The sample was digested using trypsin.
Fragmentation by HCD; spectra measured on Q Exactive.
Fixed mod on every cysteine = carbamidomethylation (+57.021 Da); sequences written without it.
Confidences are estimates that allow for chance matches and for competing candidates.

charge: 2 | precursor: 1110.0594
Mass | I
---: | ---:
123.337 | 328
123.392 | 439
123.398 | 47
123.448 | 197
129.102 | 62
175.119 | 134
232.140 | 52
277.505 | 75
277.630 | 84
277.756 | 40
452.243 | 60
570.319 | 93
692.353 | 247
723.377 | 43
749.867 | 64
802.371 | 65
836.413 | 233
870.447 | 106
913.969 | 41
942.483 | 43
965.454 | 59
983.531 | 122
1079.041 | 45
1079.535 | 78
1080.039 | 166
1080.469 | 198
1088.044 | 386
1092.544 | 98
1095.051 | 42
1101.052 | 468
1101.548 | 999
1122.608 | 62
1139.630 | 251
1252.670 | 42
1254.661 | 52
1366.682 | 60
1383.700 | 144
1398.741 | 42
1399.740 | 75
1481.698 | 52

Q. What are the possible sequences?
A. TSFGSLKDEDRIFTNLYGR
Reliability: confident
Other contenders: none found

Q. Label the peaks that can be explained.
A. y(1) (175.119) | y(2) (232.140) | y(9)^2+ (570.319) | y(11)^2+ (692.353) | y(6) (723.377) | y(12)^2+ (749.867) | b(8) (836.413) | y(7) (870.447) | y(15)^2+ (913.969) | y(16)^2+ (942.483) | b(9) (965.454) | y(8) (983.531) | precursor-H2O^2+ (1101.052) | precursor-NH3^2+ (1101.548) | y(9)-NH3 (1122.608) | y(9) (1139.630) | y(10) (1254.661) | y(11)-NH3 (1366.682) | y(11) (1383.700) | y(12)-NH3 (1481.698)